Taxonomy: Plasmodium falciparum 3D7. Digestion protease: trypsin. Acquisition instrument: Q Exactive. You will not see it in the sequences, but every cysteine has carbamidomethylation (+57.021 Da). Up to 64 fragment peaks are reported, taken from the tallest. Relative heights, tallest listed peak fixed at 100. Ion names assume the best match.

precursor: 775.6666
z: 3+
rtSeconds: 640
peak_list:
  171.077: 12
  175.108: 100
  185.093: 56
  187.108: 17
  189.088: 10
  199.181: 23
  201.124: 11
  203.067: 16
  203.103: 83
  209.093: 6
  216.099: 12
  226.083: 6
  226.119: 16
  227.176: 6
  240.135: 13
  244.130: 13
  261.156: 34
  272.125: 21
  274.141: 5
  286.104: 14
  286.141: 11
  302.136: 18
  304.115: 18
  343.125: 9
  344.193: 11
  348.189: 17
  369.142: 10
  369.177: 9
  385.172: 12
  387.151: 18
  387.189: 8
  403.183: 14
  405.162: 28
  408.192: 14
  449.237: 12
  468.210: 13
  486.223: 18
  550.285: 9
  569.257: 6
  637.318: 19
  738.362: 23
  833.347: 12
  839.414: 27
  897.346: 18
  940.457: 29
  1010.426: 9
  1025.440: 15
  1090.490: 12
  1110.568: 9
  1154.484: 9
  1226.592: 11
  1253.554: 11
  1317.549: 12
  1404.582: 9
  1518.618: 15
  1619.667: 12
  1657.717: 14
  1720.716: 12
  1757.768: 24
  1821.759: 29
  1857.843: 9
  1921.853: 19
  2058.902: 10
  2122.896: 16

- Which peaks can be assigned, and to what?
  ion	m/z
y2 +NK	261.156
y3 +M(ox)	408.192
y7	897.346
y8 +K	1025.440
y9 +E	1154.484
y10 +Y	1317.549
y11 +S	1404.582
y12 +N	1518.618
y13 +T	1619.667
y14 +T	1720.716
y15 +T	1821.759
y18 +SDV	2122.896
b2 +TT	203.103
b4 +SD	405.162
y2-NH3	244.130
y3-CH4SO	344.193
y7-CH4SO	833.347
y9-CH4SO	1090.490
y10-CH4SO	1253.554
y15-CH4SO	1757.768
y18-CH4SO	2058.902
b2-H2O	185.093
b3-H2O	272.125
b4-H2O	387.151
b5-H2O	486.223
a2	175.108
int. TS-H2O	171.077
int. TS	189.088
int. VT	201.124
int. SD	203.067
int. TN	216.099
int. TSD-H2O	286.104
int. SDV	302.136
int. TSD	304.115
int. TSDV	403.183

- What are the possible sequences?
  TTSDVTTTNSYEKDENMM(ox)NK
P(correct): 95%

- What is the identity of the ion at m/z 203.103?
  It is b2 at m/z 203.103: the first 2 residues (TT), charge 1+.

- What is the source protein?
  Chromodomain-helicase-DNA-binding protein 1 homolog, putative (PF3D7_1023900, Q8IJG6), residues 3098 to 3117.

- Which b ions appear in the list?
  b2 and b4.